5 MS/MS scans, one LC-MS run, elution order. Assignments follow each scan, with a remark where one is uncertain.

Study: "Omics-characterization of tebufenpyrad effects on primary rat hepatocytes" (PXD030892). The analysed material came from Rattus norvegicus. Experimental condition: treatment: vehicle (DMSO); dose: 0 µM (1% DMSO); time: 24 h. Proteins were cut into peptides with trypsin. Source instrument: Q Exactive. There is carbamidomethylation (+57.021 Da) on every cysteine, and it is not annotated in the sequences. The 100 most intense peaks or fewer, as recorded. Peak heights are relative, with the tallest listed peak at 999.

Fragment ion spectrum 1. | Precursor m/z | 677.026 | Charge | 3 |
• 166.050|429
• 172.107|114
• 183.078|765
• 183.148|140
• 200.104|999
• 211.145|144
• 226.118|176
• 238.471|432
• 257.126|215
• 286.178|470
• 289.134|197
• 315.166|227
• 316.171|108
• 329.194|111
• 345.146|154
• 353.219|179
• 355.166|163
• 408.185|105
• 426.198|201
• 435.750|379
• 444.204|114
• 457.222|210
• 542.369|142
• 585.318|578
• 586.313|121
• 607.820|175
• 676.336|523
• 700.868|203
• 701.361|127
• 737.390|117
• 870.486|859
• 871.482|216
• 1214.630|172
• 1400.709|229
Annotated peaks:
172.107	a2
183.078	b2-17
200.104	b2
211.145	internal PL
257.126	b3
286.178	y3
289.134	internal CK
315.166	internal GSVA
316.171	internal GSVA iso1
345.146	internal TQD
426.198	b5-17
435.750	y8^2+
457.222	internal PACK
542.369	y5
585.318	internal PACKK
607.820	y11^2+
700.868	y13^2+
870.486	y8
871.482	y8 iso1
1214.630	y11
First choice: AQGSVALSVTQDPACKKPLG as its M+2 isotope
Est. probability: 90%
Other possibilities: none close
Modifications: only the fixed ones | Intensity explained: 69% | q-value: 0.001 | Protein match: 3-hydroxyanthranilate 3,4-dioxygenase (Haao, P46953)

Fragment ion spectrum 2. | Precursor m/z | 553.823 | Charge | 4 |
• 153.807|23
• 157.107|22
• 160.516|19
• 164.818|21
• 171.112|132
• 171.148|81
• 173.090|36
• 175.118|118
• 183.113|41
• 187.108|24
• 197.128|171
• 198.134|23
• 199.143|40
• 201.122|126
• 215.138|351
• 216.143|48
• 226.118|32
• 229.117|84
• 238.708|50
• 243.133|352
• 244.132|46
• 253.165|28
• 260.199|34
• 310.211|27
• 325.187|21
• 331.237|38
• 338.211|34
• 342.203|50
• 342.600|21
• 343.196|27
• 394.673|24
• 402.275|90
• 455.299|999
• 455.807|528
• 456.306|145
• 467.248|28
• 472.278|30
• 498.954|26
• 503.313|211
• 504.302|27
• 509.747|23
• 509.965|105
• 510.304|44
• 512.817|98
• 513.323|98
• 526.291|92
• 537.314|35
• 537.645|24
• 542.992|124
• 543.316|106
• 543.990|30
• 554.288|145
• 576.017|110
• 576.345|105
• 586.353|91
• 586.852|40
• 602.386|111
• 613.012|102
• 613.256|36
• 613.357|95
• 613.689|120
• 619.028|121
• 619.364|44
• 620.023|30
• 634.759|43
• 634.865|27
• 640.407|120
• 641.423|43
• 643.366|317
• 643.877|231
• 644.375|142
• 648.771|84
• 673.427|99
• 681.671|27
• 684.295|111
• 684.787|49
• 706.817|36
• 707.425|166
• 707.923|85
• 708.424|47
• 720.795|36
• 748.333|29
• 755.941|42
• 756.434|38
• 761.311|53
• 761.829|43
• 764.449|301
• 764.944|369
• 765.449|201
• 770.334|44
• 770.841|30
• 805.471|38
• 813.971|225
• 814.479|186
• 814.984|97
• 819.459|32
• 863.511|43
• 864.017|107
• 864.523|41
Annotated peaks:
157.107	y1-18
171.148	internal VV-28
175.118	y1
199.143	internal VV
201.122	internal EV-28
215.138	a2
216.143	a2 iso1
229.117	internal EV
243.133	b2
338.211	b3-18
342.203	internal LEV
455.299	y8^2+
467.248	b4-18
504.302	y9-17^2+
509.965	y13^3+
510.304	y13^3+ iso1
512.817	y9^2+
542.992	y14^3+
576.017	y15^3+
586.353	y10^2+
586.852	y10^2+ iso1
619.028	y16^3+
619.364	y16^3+ iso1
634.865	y11-17^2+
640.407	y6
643.366	y11^2+
707.425	y12^2+
707.923	y12^2+ iso1
708.424	y12^2+ iso2
755.941	y13-17^2+
764.449	y13^2+
764.944	y13^2+ iso1
765.449	y13^2+ iso2
805.471	y14-17^2+
813.971	y14^2+
814.479	y14^2+ iso1
814.984	y14^2+ iso2
863.511	y15^2+
864.017	y15^2+ iso1
864.523	y15^2+ iso2
First choice: ELLEVVNKNFDLRPGVIVR as its M+2 isotope
Est. probability: 99%
Other possibilities: none close
Modifications: none | Intensity explained: 57% | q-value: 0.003 | Protein match: S-adenosylmethionine synthase isoform type-1 (Mat1a, P13444)

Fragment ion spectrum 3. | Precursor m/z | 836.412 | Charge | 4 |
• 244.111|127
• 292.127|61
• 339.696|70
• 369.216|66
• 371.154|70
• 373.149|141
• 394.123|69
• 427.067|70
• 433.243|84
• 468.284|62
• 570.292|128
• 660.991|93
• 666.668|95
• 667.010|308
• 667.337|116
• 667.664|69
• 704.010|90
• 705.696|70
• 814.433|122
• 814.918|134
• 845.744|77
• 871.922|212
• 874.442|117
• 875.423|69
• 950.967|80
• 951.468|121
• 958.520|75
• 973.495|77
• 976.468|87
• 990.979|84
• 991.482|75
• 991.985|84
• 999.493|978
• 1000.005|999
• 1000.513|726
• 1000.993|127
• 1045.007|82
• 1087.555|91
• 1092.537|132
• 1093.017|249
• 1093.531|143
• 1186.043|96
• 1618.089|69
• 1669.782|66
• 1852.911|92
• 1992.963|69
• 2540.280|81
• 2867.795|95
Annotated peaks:
292.127	internal YQ
369.216	internal TGPI
371.154	internal PGTN[Deamidated]
373.149	internal WGE
433.243	y4
570.292	y5
666.668	y18^3+
814.433	y14^2+
871.922	y15^2+
874.442	b8
950.967	y17^2+
951.468	y17^2+ iso1
973.495	b9
990.979	y18-17^2+
991.482	y18-17^2+ iso1
991.985	y18-17^2+ iso2
999.493	y18^2+
1092.537	y20^2+
First choice: VDYQTGPIVWGEPGTN[Deamidated]GQHAFYQLIHQGTK
Est. probability: 80%
Other possibilities: VDYQTGPIVWGEPGTNGQ[Deamidated]HAFYQLIHQGTK, probability 5%; VDYQTGPIVWGEPGTNGQHAFYQ[Deamidated]LIHQGTK, probability 5%
Positional isomers that this scan does not fully resolve.
Protein match: Glucose-6-phosphate isomerase (Gpi, Q6P6V0)

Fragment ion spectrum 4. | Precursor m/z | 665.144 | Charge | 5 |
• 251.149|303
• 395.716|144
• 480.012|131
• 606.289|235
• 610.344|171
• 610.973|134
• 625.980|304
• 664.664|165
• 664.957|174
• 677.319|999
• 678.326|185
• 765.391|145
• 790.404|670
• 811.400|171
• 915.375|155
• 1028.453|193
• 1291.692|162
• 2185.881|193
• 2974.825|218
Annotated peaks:
251.149	b2
395.716	y7^2+
606.289	y5
625.980	b17^3+
677.319	y6
678.326	y6 iso1
790.404	y7
811.400	b23^3+
915.375	b8
1028.453	b9
First choice: HIFGESDELIGQKVNHALSEGLGVIACIGEK as its M+1 isotope
Est. probability: 80%
Other possibilities: HIFGESDELIGQKVN[Deamidated]HALSEGLGVIACIGEK, probability 10%
The 1 Da shift has two readings: isotope or deamidation.

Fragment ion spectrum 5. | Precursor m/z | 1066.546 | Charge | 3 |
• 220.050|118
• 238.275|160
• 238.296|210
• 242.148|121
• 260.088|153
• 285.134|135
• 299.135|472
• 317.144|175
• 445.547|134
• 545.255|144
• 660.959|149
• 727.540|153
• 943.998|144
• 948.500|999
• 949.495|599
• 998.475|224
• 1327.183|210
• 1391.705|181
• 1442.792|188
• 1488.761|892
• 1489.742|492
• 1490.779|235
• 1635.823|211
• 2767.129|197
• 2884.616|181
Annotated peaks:
242.148	internal QL
285.134	internal HF
299.135	b3-18
317.144	b3
545.255	b5
948.500	y8
1391.705	y12
1488.761	y13
1635.823	y14
First choice: STQLDYVDLYIIHFPMALQPGDIFFPR as its M+1 isotope
Est. probability: 60%
Other possibilities: none close